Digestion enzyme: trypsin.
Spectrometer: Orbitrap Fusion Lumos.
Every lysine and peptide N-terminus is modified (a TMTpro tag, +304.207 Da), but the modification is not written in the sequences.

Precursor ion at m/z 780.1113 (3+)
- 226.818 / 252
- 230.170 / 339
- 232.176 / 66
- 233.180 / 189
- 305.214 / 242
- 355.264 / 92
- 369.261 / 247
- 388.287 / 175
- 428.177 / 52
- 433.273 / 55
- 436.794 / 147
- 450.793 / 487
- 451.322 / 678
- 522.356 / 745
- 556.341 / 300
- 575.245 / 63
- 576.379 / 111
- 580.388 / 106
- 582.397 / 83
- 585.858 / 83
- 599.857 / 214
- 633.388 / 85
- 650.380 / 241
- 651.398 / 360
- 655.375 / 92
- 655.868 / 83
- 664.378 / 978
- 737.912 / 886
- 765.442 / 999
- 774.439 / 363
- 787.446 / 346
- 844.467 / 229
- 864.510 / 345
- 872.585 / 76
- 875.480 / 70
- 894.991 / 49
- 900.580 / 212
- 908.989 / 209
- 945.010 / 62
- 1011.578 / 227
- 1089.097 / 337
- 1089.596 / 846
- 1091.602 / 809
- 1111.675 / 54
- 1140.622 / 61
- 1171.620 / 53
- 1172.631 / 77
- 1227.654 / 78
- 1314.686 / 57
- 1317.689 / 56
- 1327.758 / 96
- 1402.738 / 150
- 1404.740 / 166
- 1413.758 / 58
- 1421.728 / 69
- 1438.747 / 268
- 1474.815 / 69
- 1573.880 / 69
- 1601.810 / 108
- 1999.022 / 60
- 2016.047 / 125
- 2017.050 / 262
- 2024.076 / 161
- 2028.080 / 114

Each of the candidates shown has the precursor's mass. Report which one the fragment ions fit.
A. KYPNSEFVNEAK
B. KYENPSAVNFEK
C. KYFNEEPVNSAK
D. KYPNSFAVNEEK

A fits best. In terms of matched b and y ions, the counts are 24 for A, 9 for B, 8 for C and 11 for D.

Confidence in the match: high
Peaks accounted for: 451.322: y1, 522.356: y2, 651.398: y3, 765.442: y4, 864.510: y5, 1011.578: y6, 1140.622: y7, 1227.654: y8, 1438.747: y10, 1601.810: y11, 369.261: b1^2, 900.580: b2, 450.793: b2^2, 1111.675: b4, 556.341: b4^2, 599.857: b5^2, 1327.758: b6, 664.378: b6^2, 1474.815: b7, 737.912: b7^2, 1573.880: b8, 787.446: b8^2, 844.467: b9^2, 908.989: b10^2, 633.388: y3-H2O, 1421.728: y10-NH3, 655.375: b6-H2O^2, 655.868: b6-NH3^2, 872.585: a2, 774.439: precursor-NH3^3, 428.177: int PNSE, 575.245: int PNSEF, 305.214: tag ion